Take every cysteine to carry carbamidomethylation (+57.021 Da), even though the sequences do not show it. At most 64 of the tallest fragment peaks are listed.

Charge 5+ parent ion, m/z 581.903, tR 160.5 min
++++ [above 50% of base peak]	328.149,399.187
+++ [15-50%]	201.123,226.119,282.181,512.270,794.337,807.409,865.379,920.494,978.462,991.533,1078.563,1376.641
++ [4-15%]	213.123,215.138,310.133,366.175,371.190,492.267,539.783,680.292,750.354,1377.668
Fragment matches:
201.123	int(LS)
213.123	b2
226.119	int(PGA)
328.149	b3
366.175	int(HLD)
371.190	a4
399.187	b4
492.267	y4
512.270	b5
539.783	y10(2+)
807.409	y7
920.494	y8
991.533	y9
1078.563	y10
1376.641	b14
Best hit: (ac)-VADALANAAGHLDDLPGALSALSDLHAHK
How sure: 0.40

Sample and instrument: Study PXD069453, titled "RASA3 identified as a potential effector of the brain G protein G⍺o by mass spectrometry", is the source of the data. The specimen is from Mus musculus. Conditions of this sample: material: whole brain lysate immunoprecipitate; treatment: control IgG IP; extract: gel plug in-gel tryptic digest. Digestion was done with trypsin. The instrument in this experiment was Q Exactive Plus.